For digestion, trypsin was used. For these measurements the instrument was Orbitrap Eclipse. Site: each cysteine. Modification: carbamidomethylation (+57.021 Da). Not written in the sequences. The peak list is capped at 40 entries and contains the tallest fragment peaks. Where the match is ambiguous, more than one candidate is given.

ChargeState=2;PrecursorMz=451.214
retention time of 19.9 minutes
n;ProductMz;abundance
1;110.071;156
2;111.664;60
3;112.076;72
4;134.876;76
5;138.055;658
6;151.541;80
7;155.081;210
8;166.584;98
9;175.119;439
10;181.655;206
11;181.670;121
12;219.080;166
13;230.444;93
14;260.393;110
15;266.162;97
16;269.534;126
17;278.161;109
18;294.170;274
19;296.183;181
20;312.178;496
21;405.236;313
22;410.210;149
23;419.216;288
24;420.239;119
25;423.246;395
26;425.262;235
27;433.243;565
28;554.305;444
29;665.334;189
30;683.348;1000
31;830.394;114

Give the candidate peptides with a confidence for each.
AM[+15.9949]EELHR
Certainty: 99%

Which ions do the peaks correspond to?
y1 at 175.119; y2 at 312.178; y3 at 425.262; y4 at 554.305; y5 at 683.348; b2 at 219.080; y2-H2O at 294.170; y5-H2O at 665.334; b2-CH4SO at 155.081; precursor-CH4SO^2 at 419.216; immonium H at 110.071

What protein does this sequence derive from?
Ribosome-recycling factor (frr, P9WGY1), residues 135 to 141.